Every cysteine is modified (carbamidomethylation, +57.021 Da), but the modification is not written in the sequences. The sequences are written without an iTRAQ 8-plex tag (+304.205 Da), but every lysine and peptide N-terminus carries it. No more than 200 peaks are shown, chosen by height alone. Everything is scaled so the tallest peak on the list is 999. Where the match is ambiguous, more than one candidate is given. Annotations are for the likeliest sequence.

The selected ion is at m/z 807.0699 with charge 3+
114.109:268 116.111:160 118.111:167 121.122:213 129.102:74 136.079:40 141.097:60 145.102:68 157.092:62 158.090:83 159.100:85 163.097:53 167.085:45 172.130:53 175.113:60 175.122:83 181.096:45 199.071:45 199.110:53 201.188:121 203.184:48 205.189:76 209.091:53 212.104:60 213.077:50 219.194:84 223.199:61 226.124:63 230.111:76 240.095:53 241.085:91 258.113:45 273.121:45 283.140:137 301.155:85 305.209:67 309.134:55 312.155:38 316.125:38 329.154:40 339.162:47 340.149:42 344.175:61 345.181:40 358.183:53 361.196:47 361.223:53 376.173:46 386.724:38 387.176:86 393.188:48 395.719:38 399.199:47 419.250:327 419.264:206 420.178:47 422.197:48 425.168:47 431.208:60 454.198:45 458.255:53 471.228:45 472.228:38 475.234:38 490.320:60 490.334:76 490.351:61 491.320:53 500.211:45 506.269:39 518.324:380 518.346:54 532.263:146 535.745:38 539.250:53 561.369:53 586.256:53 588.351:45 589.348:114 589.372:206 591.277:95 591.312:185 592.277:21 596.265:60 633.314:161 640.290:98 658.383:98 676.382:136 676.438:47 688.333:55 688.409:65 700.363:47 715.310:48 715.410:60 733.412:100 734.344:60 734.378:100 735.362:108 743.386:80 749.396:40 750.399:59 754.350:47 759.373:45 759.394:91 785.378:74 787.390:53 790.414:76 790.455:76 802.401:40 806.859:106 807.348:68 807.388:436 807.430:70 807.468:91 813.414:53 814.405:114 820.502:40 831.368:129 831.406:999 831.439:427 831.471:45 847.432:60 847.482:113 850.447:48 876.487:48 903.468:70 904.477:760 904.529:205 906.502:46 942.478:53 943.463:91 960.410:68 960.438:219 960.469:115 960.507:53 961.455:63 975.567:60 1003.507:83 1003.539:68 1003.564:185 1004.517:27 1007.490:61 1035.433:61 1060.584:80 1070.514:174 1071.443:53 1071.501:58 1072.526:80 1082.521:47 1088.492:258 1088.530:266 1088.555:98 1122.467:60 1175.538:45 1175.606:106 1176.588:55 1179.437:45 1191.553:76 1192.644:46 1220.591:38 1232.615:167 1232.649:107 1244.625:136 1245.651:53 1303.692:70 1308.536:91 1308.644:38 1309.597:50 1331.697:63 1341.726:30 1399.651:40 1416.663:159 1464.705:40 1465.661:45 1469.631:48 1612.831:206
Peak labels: 175.122 is y1+ +R, 361.196 is y2+ +W, 475.234 is y3+ +N, 532.263 is y4+ +G, 633.314 is y5+ +T, 734.344 is y6+ +T, 831.406 is y7+ +P, 960.438 is y8+ +E, 1088.530 is y9+ +Q, 1244.625 is y11+ +GV, 1416.663 is y13+ +GD, 419.250 is b1+ +N, 518.324 is b2+ +V, 589.372 is b3+ +A, 676.382 is b4+ +S, 733.412 is b5+ +G, 904.477 is b8+ +GGG, 1003.539 is b9+ +V, 1060.584 is b10+ +G, 1175.606 is b11+ +D, 1232.615 is b12+ +G, 1331.697 is b13+ +V, 158.090 is y1-NH3+, 344.175 is y2-NH3+, 813.414 is y7-H2O+, 1070.514 is y9-H2O+, 1071.501 is y9-NH3+, 535.745 is y9-H2O++, 1399.651 is y13-NH3+, 658.383 is b4-H2O+, 715.410 is b5-H2O+, 490.334 is a2+, 561.369 is a3+, 876.487 is a8+, 1303.692 is a13+, 273.121 is int. TGN, 114.109 is reporter ion, 116.111 is reporter ion, 118.111 is reporter ion, 121.122 is reporter ion
Putative IDs: {"NVASGGGGVGDGVQEPTTGNWR": "secure"}
Modifications: only the fixed ones
Elemental formula: C94[13C]7H159N32[15N]O36
Calculated monoisotopic mass: 2418.1831 Da
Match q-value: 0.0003

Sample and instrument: The material is from Felis catus. Experimental condition: time: 7 days post-infection. Proteins were subjected to digestion with trypsin. For these measurements the instrument was TripleTOF 5600.